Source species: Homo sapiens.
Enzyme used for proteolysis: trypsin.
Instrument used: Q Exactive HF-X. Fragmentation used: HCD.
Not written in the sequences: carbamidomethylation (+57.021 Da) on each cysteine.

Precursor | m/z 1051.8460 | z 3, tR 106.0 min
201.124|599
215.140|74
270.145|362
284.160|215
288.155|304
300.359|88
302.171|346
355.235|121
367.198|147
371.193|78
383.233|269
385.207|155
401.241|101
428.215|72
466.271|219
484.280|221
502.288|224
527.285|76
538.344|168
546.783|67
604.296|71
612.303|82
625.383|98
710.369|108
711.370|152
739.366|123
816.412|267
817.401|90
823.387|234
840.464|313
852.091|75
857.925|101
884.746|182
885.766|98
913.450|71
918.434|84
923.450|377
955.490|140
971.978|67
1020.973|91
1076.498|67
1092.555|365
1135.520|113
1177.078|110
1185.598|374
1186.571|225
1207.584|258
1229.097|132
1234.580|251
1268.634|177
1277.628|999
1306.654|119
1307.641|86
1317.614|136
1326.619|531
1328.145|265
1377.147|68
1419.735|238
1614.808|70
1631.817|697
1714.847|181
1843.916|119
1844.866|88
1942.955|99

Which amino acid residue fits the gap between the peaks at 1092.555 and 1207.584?
A gap of 115.029 fits aspartate (D), residue mass 115.027.

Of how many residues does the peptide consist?
28 residues in total.

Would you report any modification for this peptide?
Yes, the peptide has phosphorylation on T14 and a heavy SILAC label on R28.

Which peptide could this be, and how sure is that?
TVSLTPSPTTQVET[Phospho]PDLVDHDNTSPLFR[Label:13C(6)] (prob. 0.99)

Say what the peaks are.
201.12 -> b2; 215.14 -> int(LT); 270.15 -> b3-H2O; 284.16 -> int(SLT-H2O); 288.16 -> b3; 302.17 -> int(SLT); 383.23 -> b4-H2O; 401.24 -> b4; 428.22 -> int(PTTQ); 484.28 -> b5-H2O; 502.29 -> b5; 527.29 -> int(PTTQV); 538.34 -> y4; 546.78 -> y9 2+; 604.30 -> y10 2+; 612.30 -> int(PSPTTQ); 625.38 -> y5; 710.37 -> y12 2+; 816.41 -> y14 2+; 840.46 -> y7; 857.93 -> y15-H3PO4 2+; 955.49 -> y8; 971.98 -> y17-H3PO4 2+; 1020.97 -> y17 2+; 1076.50 -> y18-NH3 2+; 1092.56 -> y9; 1135.52 -> y19 2+; 1185.60 -> y21-H3PO4 2+; 1207.58 -> y10; 1229.10 -> y22-H3PO4 2+; 1234.58 -> y21 2+; 1277.63 -> y23-H3PO4 2+; 1306.65 -> y11; 1317.61 -> y23-H2O 2+; 1326.62 -> y23 2+; 1328.15 -> y24-H3PO4 2+; 1377.15 -> y24 2+; 1419.74 -> y12; 1614.81 -> y14-NH3; 1631.82 -> y14; 1714.85 -> y15-H3PO4; 1843.92 -> y16-H3PO4; 1942.96 -> y17-H3PO4

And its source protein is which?
Tyrosine-protein phosphatase non-receptor type 12 (PTPN12, Q05209), residues 565 to 592.

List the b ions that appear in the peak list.
b2, b3, b4 and b5.